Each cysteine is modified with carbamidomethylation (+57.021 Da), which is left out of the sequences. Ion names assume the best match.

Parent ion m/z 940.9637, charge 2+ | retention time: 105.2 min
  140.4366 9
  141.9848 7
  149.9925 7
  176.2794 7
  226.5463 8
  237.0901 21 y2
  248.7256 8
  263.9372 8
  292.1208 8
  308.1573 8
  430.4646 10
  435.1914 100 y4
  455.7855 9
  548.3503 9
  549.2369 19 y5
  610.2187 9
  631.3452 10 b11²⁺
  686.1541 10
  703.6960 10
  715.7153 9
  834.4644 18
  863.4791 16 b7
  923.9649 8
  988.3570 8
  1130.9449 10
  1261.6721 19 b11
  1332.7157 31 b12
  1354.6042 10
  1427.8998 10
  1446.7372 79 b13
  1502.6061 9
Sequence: HVGLDIK[Succinyl]GQNVANPTAM[Oxidation]
Estimated probability: 40%
Alternatives: something else 60%
Observed mass: 1879.913 Da

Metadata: Taxonomy: Saccharomyces cerevisiae. The sample: material: mitochondria (mitoplasts); genotype: wild type; extract: anti-succinyllysine enrichment. Proteolysis was carried out with trypsin. Instrument used: LTQ Orbitrap Elite. Fragmentation used: HCD.